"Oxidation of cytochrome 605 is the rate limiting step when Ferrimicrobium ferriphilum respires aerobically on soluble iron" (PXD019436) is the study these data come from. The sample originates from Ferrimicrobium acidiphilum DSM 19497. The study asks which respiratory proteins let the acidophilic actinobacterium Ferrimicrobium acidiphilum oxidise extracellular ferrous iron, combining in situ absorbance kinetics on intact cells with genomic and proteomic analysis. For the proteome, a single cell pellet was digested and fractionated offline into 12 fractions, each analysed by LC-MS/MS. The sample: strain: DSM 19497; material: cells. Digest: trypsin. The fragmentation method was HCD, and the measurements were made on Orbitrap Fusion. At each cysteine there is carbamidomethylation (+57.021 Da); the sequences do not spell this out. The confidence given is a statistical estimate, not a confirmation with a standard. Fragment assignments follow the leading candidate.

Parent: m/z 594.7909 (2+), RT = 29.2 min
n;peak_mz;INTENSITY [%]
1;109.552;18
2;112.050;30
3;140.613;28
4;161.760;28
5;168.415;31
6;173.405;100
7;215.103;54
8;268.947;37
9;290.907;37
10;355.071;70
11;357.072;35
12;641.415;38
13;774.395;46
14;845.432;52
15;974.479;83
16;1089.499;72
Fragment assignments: y6 774.40; y7 +A 845.43; y8 +E 974.48; y9 +D 1089.50; b2 +VD 215.10
Proposed sequence: VDEAEELLDR
Probability correct: 0.90
Chemical formula: C49H81N13O21 | Calculated monoisotopic mass: 1187.5670 Da | Error: +0.2 ppm | Protein: Trehalase (FEAC_05640, A0A0D8FX71) | Measured neutral mass: 1187.567 Da